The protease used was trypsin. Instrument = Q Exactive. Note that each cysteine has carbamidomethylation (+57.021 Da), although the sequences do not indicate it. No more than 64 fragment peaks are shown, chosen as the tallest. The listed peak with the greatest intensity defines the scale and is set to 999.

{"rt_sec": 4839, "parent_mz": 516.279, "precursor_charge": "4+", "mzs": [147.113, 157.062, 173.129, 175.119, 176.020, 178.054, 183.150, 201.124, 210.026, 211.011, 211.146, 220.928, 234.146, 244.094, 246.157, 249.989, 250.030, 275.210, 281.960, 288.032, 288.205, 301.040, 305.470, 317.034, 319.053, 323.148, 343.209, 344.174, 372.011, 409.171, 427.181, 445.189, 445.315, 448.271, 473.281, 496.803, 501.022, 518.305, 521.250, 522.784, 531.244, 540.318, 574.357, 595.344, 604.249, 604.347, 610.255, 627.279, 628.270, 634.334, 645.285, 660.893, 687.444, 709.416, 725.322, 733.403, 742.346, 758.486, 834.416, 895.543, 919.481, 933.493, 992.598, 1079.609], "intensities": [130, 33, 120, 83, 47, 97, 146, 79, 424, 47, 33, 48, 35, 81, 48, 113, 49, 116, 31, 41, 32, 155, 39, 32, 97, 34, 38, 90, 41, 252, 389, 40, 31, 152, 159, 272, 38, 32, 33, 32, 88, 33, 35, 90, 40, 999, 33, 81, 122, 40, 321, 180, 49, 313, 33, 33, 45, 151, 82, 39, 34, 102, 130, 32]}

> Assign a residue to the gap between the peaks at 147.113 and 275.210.
The observed gap, 128.097, agrees with the residue mass of lysine (K), 128.095.

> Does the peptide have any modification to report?
No modification to report.

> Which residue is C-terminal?
K = lysine.

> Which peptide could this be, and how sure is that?
#1 LSSNENPLGASPHAIEAVKK, very strong

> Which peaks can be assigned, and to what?
m/z 147.11: y1
m/z 275.21: y2
m/z 445.32: y4
m/z 574.36: y5
m/z 687.44: y6
m/z 758.49: y7
m/z 895.54: y8
m/z 448.27: y8++
m/z 992.60: y9
m/z 496.80: y9++
m/z 1079.61: y10
m/z 540.32: y10++
m/z 604.35: y12++
m/z 660.89: y13++
m/z 709.42: y14++
m/z 473.28: y14+++
m/z 201.12: b2
m/z 531.24: b5
m/z 645.29: b6
m/z 742.35: b7
m/z 595.34: y12-H2O++
m/z 627.28: b6-H2O
m/z 628.27: b6-NH3
m/z 725.32: b7-NH3
m/z 173.13: a2
m/z 183.15: internal-PL-CO
m/z 211.15: internal-PL
m/z 244.09: internal-NE

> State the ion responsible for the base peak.
m/z 604.347 is labelled y12++, which refers to the last 12 residues (GASPHAIEAVKK), charge 2+.

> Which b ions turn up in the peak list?
b2, b5, b6 and b7.

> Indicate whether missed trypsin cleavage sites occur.
Yes: after K19 (1 in all).